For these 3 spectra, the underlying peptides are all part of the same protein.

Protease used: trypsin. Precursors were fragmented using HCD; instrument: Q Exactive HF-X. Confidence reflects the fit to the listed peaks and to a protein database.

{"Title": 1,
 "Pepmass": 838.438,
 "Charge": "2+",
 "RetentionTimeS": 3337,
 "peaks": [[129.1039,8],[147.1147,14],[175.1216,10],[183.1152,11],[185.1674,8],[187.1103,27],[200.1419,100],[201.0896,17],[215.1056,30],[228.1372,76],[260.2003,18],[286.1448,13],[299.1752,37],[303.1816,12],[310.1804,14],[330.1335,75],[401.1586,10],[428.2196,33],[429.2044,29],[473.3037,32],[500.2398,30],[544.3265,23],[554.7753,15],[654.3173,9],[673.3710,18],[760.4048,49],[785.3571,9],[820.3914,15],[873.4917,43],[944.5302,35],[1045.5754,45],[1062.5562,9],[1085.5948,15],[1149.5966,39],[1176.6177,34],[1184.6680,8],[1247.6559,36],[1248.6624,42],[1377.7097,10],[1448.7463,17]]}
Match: DVDVAMTALSEAGIQR
Estimated confidence: 90%
Assignments: y1+ at 175.1216, a2+ at 187.1103, internal EA at 201.0896, b2+ at 215.1056, internal DVA at 286.1448, internal GIQ at 299.1752, y2+ at 303.1816, b3+ at 330.1335, b4+ at 429.2044, b5+ at 500.2398, y5+ at 544.3265, y6+ at 673.3710, y7+ at 760.4048, b8-H2O+ at 785.3571, y8+ at 873.4917, y9+ at 944.5302, y10+ at 1045.5754, y11+ at 1176.6177, y12+ at 1247.6559, y12+ M+1 at 1248.6624

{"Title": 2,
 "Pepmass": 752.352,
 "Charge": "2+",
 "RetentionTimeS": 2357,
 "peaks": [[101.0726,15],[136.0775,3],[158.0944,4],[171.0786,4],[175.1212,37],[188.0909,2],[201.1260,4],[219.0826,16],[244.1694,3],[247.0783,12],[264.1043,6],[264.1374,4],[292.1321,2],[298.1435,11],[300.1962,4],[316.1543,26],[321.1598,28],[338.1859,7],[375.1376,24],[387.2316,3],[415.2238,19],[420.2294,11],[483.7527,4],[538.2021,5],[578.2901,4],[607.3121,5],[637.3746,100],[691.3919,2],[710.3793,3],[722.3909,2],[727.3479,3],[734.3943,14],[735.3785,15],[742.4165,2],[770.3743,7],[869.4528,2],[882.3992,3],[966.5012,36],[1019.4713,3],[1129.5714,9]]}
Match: DMQYPVYSNTTGK
Estimated confidence: 99%
Assignments: Q immonium at 101.0726, Y immonium at 136.0775, a2+ at 219.0826, b2+ at 247.0783, b3+ at 375.1376, y9++ at 483.7527, b4+ at 538.2021, y6+ at 607.3121, y7+ at 770.3743, y8+ at 869.4528, y9+ at 966.5012, y10+ at 1129.5714

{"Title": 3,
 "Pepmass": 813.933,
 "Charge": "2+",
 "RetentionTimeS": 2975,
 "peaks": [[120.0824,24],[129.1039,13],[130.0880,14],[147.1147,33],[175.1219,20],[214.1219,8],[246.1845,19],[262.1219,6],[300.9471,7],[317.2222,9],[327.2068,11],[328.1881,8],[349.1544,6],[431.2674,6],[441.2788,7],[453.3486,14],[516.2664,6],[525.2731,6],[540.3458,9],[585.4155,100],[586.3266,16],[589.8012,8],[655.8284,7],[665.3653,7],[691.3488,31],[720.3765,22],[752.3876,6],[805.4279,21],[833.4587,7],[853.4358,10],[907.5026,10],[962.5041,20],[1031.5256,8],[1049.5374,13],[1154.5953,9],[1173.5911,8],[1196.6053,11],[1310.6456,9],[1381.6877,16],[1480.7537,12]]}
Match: RYAITDLESFNAVK
Estimated confidence: 90%
Assignments: F immonium at 120.0824, y1-H2O+ at 129.1039, y1-NH3+ at 130.0880, y1+ at 147.1147, y2+ at 246.1845, internal FN at 262.1219, y3+ at 317.2222, internal SFN at 349.1544, y4+ at 431.2674, b9-H2O++ at 516.2664, b9++ at 525.2731, b10-H2O++ at 589.8012, b11++ at 655.8284, y6+ at 665.3653, b12++ at 691.3488, b6+ at 720.3765, precursor-NH3++ at 805.4279, b7+ at 833.4587, y8+ at 907.5026, b8+ at 962.5041, b9-H2O+ at 1031.5256, b9+ at 1049.5374, b10+ at 1196.6053, b11+ at 1310.6456, b12+ at 1381.6877, b13+ at 1480.7537

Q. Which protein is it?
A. Malonyl CoA-acyl carrier protein transacylase (C122C_0884, A0A9Q3SWZ6, Leuconostoc gasicomitatum).

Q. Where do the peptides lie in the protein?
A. DVDVAMTALSEAGIQR (172-187), DMQYPVYSNTTGK (220-232), RYAITDLESFNAVK (291-304).

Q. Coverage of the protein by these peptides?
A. 14% of the protein: 43 of 314 residues.